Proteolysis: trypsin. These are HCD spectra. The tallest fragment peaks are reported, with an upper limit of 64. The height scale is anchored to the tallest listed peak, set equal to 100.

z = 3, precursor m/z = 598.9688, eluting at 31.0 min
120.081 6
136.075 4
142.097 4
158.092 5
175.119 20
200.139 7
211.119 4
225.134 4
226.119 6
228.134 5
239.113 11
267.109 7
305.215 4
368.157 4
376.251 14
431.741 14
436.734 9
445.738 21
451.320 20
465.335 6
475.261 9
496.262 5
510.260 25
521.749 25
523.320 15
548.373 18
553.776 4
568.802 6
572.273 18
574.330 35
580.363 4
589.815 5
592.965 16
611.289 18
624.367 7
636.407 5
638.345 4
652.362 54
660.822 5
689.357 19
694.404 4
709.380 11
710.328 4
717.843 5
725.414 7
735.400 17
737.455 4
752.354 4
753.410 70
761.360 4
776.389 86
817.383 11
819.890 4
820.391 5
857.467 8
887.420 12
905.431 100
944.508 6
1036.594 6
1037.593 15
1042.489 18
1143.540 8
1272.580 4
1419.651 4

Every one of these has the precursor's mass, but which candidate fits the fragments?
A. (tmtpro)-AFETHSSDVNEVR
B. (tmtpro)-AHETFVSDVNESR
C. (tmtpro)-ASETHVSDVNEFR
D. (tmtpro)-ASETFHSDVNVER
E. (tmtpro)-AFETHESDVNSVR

E. Matched b and y ions stand at 15 for A, 6 for B, 5 for C, 4 for D and 24 for E.

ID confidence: near certain
Fragment ions:
- F immonium, 120.08
- y1-NH3, 158.09
- y1, 175.12
- int TH-CO, 211.12
- int TH, 239.11
- int HE, 267.11
- cleaved tag, 305.22
- int ETH, 368.16
- b1, 376.25
- b5-H2O++, 436.73
- b5++, 445.74
- y4, 475.26
- b6++, 510.26
- y9++, 521.75
- b2, 523.32
- b7++, 553.78
- y10++, 572.27
- y5, 574.33
- precursor-H2O+++, 592.97
- b8++, 611.29
- a3, 624.37
- b3, 652.36
- b9++, 660.82
- y6, 689.36
- y12++, 710.33
- b10++, 717.84
- a4, 725.41
- b4-H2O, 735.40
- b11-H2O++, 752.35
- b4, 753.41
- b11++, 761.36
- y7, 776.39
- y8-H2O, 887.42
- y8, 905.43
- y9, 1042.49
- y10, 1143.54
- y11, 1272.58
- y12, 1419.65